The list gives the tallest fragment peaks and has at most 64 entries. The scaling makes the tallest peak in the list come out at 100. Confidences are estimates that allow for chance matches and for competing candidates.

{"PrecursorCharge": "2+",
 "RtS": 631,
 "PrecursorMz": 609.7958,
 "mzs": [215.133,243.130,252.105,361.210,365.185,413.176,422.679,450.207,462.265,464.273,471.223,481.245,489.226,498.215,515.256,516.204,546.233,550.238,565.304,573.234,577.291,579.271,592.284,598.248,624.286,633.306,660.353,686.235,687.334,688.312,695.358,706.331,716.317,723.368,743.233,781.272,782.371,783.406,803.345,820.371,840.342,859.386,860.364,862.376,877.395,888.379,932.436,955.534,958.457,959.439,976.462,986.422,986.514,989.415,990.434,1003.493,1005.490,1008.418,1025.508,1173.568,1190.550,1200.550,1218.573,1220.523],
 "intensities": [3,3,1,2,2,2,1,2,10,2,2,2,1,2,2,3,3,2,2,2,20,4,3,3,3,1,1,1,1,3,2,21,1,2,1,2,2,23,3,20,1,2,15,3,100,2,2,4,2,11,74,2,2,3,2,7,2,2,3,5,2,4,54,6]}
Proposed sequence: EIVGNEDTVSR
Confidence: firm, 99%
Mods: none; Chemical formula: C49H83N15O21; Monoisotopic mass: 1217.5888 Da; Bond coverage: 7 of 10; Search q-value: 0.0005; Protein match: Replication factor C subunit 2 (RFC2, P35250); Location: 49-59; Measured neutral mass: 1217.577 Da
Identified fragments: 215.133: a2, 243.130: b2, 361.210: y3, 462.265: y4, 577.291: y5, 624.286: b6-H2O, 688.312: y6-H2O, 706.331: y6, 803.345: y7-NH3, 820.371: y7, 859.386: y8-H2O, 860.364: y8-NH3, 877.395: y8, 958.457: y9-H2O, 959.439: y9-NH3, 976.462: y9, 1218.573: parent

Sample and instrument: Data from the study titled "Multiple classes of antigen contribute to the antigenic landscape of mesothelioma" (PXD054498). Organism(s): Homo sapiens. Measurement was carried out with no protease digestion. Instrument for these spectra: Bruker Daltonics timsTOF series.